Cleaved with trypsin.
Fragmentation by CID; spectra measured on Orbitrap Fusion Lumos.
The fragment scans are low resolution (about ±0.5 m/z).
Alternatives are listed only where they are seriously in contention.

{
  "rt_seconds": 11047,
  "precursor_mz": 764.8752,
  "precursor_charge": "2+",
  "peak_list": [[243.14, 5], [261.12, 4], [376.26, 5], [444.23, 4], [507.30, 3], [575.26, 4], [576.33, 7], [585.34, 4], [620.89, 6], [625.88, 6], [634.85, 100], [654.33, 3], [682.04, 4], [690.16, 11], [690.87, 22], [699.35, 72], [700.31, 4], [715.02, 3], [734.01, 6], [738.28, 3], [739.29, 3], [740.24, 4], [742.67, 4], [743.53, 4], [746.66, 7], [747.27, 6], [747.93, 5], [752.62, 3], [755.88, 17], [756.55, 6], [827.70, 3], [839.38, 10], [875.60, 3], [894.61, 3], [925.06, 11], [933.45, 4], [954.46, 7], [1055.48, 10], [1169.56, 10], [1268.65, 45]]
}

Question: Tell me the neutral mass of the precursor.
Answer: Taking the proton mass 1.00728 off the m/z and then multiplying by 2 gives 1527.736 Da.

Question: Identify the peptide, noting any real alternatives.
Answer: [TMT6plex]-YNFNADTNVEL
Confidence in the match: high

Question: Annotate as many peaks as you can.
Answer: y2-H2O (243.14), y2 (261.12), b2 (507.30), y5 (575.26), b3 (654.33), y6 (690.16), p-H2O^2 (755.88), b5 (839.38), b6 (954.46), b7 (1055.48), b8 (1169.56), b9 (1268.65)